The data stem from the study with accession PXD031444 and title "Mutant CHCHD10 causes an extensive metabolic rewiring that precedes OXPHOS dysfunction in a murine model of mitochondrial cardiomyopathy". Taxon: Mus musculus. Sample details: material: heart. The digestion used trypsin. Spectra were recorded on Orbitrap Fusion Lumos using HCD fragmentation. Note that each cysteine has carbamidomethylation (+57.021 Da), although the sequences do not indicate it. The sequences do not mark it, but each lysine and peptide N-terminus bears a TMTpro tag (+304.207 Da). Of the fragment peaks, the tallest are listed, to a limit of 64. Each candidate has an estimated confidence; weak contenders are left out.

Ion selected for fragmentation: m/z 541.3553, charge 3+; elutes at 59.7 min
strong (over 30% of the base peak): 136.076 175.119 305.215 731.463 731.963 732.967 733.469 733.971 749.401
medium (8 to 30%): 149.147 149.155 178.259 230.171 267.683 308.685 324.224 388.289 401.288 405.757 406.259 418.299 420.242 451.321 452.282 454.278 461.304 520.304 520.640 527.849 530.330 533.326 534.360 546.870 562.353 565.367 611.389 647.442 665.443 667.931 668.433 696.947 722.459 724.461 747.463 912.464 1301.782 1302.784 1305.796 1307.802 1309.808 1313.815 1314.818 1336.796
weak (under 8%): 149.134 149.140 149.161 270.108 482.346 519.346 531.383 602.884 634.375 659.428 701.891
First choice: LIKEELIR - highly likely, 90%
PTMs: only the fixed ones
Elemental formula: C62[13C]14H134N14[15N]4O19
Calculated mass: 1621.0424 Da
Intensity explained: 16%
Cleavages seen: 7 of 7
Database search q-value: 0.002
Taxon: Mus musculus
Precursor neutral mass: 1621.044 Da
Annotation: y1 (175.119), y3 (401.288), y4 (530.330), y7++ (602.884), b1 (418.299), b2 (531.383), b3++ (482.346), b4++ (546.870), b5++ (611.389), b6++ (667.931), cleaved tag (305.215), b6++ isotope (668.433)